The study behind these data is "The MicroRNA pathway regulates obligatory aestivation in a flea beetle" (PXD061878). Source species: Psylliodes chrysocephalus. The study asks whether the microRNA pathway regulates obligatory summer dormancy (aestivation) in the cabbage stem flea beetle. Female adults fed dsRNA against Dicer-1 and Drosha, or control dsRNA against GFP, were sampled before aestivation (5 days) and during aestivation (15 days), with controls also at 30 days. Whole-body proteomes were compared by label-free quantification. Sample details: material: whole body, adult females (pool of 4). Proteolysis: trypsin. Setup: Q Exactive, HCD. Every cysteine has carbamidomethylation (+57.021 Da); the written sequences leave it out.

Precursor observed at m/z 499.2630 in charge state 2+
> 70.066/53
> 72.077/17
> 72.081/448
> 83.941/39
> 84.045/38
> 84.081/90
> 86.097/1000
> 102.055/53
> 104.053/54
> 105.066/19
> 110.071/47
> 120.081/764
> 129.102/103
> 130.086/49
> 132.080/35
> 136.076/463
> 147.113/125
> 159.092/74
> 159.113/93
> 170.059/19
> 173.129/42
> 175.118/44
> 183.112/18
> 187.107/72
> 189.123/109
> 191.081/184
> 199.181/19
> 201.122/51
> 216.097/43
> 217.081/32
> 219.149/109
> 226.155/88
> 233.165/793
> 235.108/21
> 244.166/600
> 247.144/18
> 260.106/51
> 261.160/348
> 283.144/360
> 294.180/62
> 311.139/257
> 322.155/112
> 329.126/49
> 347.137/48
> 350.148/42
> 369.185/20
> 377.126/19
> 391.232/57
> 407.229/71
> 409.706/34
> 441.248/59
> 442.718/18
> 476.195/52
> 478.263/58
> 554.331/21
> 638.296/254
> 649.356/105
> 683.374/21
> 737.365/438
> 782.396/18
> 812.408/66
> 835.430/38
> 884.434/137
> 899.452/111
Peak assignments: y1 +K at 147.11, y2 +P at 244.17, y3 +F at 391.23, y4 +S at 478.26, y5 +C at 638.30, y6 +V at 737.37, y6^2 at 369.19, y7 +F at 884.43, y7^2 at 442.72, b2 +LF at 261.16, y1-18 at 129.10, y1-17 at 130.09, y2-18 at 226.16, y5-17^2 at 311.14, a2 at 233.17, internal-FV-28 at 219.15, internal-SF at 235.11, internal-FV at 247.14, internal-VC at 260.11, internal-VCS-18 at 329.13, internal-VCS at 347.14, imm. P at 70.07, imm. V at 72.08, imm. K-17 at 84.08, imm. L/I at 86.10, imm. F at 120.08
Ranked matches:
1. LFVCSFPK	99%
Modifications: only the fixed ones
Mass error: +1.2 ppm
Share of listed intensity explained: 69%
Backbone bonds with an ion: 7 of 7
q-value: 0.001
Taxon: Psylliodes chrysocephalus
Neutral mass: 996.511 Da
Order not fixed by the main ion series: none
Probably mixed in: VSEEIFFK, charge 2, m/z 499.76; its peaks: b2 at 187.11, y2 at 294.18, y3 at 441.25, y4 at 554.33, y5 at 683.37, y7 at 899.45